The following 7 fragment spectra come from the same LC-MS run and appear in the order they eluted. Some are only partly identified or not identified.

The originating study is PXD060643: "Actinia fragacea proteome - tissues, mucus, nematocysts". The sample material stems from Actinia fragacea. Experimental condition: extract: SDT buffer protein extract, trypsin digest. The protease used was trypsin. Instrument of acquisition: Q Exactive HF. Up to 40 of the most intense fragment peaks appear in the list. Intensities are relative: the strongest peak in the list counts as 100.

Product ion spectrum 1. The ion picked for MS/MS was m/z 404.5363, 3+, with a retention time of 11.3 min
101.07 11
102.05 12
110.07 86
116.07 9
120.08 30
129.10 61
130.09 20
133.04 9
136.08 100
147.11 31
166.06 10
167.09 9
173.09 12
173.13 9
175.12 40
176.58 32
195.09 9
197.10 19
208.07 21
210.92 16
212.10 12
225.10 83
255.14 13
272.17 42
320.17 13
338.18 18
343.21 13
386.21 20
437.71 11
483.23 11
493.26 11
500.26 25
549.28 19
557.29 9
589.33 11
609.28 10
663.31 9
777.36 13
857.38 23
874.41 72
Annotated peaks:
y1 +R	175.12
y2 +P	272.17
y3 +N	386.21
y4 +N	500.26
y5 +Y	663.31
y6 +N	777.36
y7 +P	874.41
y7(2+)	437.71
b3 +ISH	338.18
b5 +PN	549.28
y2-NH3	255.14
y4-NH3	483.23
y7-NH3	857.38
b3-H2O	320.17
a2	173.13
int. SH-CO	197.10
int. PN	212.10
int. SH	225.10
immonium H	110.07
immonium Y	136.08
ID: ISHPNYNNPR (confident)
Modifications: none
Observed mass: 1210.587 Da

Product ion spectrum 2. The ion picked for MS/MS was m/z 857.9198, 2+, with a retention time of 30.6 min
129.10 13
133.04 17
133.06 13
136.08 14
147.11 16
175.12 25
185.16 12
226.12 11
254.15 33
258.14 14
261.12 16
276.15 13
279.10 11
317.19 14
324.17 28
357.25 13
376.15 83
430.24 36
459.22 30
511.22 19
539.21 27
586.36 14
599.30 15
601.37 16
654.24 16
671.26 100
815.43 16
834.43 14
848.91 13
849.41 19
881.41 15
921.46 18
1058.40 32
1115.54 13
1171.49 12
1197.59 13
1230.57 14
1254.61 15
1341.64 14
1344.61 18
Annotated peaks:
y1 +K	147.11
y2 +E	276.15
y7	834.43
y8 +S	921.46
y10 +GH	1115.54
y11 +N(deam)	1230.57
y12 +N	1344.61
b9	881.41
y1-H2O	129.10
y2-H2O	258.14
b3-H2O	254.15
precursor-H2O(2+)	848.91
precursor-NH3(2+)	849.41
ID: GTLVNN(deam)GHSPTFNVEK (probable)
Modifications: deamidation on N6
Observed mass: 1713.825 Da

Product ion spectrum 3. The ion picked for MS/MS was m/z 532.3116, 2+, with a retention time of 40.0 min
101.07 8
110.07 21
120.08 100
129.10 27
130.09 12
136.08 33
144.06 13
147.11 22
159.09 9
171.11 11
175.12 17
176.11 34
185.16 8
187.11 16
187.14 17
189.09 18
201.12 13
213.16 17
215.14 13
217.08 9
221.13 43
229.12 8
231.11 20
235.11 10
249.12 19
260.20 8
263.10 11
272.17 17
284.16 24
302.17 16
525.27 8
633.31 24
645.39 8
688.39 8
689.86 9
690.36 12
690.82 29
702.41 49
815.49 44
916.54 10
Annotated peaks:
y1 +K	147.11
y2 +I	260.20
y6	645.39
y7 +G	702.41
y8 +L	815.49
y9 +T	916.54
b2 +FT	249.12
y1-H2O	129.10
y1-NH3	130.09
b2-H2O	231.11
a2	221.13
int. LG	171.11
int. VI-CO	185.16
int. TL-CO	187.14
int. VI	213.16
int. TL	215.14
immonium Q	101.07
immonium F	120.08
ID: FTLGTGQVIK (confident)
Modifications: none
Observed mass: 1062.609 Da

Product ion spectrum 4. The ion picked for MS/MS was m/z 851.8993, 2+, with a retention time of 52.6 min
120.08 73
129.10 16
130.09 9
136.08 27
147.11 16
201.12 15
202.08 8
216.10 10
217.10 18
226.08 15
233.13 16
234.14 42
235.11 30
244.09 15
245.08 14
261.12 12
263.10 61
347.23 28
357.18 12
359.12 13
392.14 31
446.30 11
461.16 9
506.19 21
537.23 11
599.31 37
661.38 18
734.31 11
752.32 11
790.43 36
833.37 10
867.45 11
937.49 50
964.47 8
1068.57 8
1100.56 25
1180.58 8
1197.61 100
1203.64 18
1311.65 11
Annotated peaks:
y1 +K	147.11
y2 +S	234.14
y3 +I	347.23
y4 +V	446.30
y6 +NT	661.38
y7 +E	790.43
y8 +F	937.49
y9 +Y	1100.56
y10 +P	1197.61
y10(2+)	599.31
y11 +N	1311.65
b2 +FD	263.10
b3 +E	392.14
b4 +N	506.19
y1-H2O	129.10
y1-NH3	130.09
y10-NH3	1180.58
a2	235.11
int. TV	201.12
int. NT	216.10
int. EN-H2O	226.08
int. PY-CO	233.13
int. EN	244.09
int. DE	245.08
int. PY	261.12
int. DEN	359.12
int. PYFE	537.23
int. PYFENT	752.32
immonium F	120.08
immonium Y	136.08
ID: FDENPYFENTVISK (confident)
Modifications: none
Observed mass: 1701.784 Da

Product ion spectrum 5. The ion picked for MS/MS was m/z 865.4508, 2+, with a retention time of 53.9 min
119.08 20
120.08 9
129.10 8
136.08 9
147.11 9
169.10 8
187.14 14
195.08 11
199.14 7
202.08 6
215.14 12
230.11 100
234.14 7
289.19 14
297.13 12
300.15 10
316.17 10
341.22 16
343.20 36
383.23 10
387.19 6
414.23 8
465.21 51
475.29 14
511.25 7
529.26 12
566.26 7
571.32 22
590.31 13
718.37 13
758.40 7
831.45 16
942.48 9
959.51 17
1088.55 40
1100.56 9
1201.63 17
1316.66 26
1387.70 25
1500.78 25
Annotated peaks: none
ID: no peptide assigned
Observed mass: 1728.887 Da

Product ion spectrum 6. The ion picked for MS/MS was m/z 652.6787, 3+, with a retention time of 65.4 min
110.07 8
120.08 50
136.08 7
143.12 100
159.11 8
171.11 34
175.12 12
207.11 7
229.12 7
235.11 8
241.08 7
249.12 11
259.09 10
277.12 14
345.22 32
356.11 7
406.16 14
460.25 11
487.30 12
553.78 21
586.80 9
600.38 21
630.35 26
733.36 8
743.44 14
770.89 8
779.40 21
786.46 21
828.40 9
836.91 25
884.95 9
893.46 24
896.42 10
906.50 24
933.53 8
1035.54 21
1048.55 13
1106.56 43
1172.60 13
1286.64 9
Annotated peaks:
y1 +R	175.12
y3 +GL	345.22
y4 +D	460.25
y6 +GI	630.35
y7 +L	743.44
y8 +Y	906.50
y9 +E	1035.54
y10 +H	1172.60
y10(2+)	586.80
y11 +N	1286.64
y14(2+) +GTL	779.40
y15(2+) +D	836.91
y16(2+) +L	893.46
b2 +GI	171.11
y14-NH3(2+)	770.89
y15-NH3(2+)	828.40
y16-NH3(2+)	884.95
a2	143.12
int. LD	229.12
immonium H	110.07
immonium Y	136.08
ID: GILDGTLNHEYLGIDGLR (confident)
Modifications: none
Observed mass: 1955.014 Da

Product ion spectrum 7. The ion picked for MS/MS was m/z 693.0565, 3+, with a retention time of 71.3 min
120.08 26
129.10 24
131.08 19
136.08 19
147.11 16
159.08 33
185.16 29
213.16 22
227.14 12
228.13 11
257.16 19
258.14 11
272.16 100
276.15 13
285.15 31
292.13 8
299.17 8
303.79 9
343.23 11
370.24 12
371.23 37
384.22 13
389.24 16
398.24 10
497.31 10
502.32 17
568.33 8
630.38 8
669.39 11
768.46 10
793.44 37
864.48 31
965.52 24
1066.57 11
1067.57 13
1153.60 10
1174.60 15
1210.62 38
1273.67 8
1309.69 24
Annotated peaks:
y1 +K	147.11
y2 +E	276.15
y3 +L	389.24
y4 +L	502.32
b2 +SA	159.08
b3 +L	272.16
b4 +V	371.23
b8	669.39
b9 +V	768.46
y1-H2O	129.10
y2-H2O	258.14
a2	131.08
a4	343.23
int. LV-CO	185.16
int. LV	213.16
int. AGV	228.13
int. GAGV	285.15
int. IGAG	299.17
immonium Y	136.08
ID: SALVIGAGVIGATTAYELLEK picked at isotope +1 (confident)
Modifications: none
Observed mass: 2076.148 Da (M+1 peak)